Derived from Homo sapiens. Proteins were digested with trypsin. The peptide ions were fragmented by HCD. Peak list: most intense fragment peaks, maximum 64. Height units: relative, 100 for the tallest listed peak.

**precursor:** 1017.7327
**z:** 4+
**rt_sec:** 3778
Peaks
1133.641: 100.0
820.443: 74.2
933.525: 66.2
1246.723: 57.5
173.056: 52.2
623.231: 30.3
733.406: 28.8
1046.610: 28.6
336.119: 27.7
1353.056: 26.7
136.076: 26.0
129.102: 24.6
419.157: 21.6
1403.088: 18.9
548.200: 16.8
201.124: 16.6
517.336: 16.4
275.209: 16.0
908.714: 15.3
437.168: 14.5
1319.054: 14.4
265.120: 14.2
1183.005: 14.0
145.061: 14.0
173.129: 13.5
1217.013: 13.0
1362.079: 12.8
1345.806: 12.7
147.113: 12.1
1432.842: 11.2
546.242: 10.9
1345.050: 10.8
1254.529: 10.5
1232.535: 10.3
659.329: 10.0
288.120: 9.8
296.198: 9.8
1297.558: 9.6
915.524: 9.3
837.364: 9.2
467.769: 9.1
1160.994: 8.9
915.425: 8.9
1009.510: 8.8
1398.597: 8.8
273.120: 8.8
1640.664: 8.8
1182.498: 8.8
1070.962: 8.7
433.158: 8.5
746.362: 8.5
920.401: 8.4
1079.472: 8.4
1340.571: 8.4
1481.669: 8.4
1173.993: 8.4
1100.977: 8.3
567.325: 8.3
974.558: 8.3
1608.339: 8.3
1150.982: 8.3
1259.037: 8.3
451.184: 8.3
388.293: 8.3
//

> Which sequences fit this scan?
- [+43.0058]-EYTEGLTEAKEDDDGDHSSLQSGQSVISLLSSEELKK: 0.99

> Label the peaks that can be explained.
y10 (1133.641); y7 (820.443); y8 (933.525); y11 (1246.723); b1 (173.056); b5 (623.231); y6 (733.406); y9 (1046.610); b2 (336.119); b25-H2O++ (1353.056); Y immonium (136.076); y1-H2O (129.102); b3-H2O (419.157); b26-NH3++ (1403.088); b4-H2O (548.200); internal SL (201.124); y4 (517.336); y2 (275.209); b3 (437.168); internal YT (265.120); b21++ isotope (1183.005); a1 (145.061); internal SL-CO (173.129); b22-H2O++ (1217.013); b25++ (1362.079); y12 (1345.806); y1 (147.113); y13 (1432.842); b23++ (1254.529); internal TEG (288.120); y8-H2O (915.524); b7 (837.364); internal QSG (273.120); b21++ (1182.498); internal SSEE (433.158); b21-NH3++ (1173.993); y10++ (567.325); internal YTEG (451.184); y3 (388.293)

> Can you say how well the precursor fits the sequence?
From the calculated m/z, 1017.7317, an error of +0.9 ppm follows.

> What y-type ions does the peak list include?
y1, y2, y3, y4, y6, y7, y8, y9, y10, y11, y12 and y13.

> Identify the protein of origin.
Pro-interleukin-16 (IL16, Q14005), residues 1056 to 1092.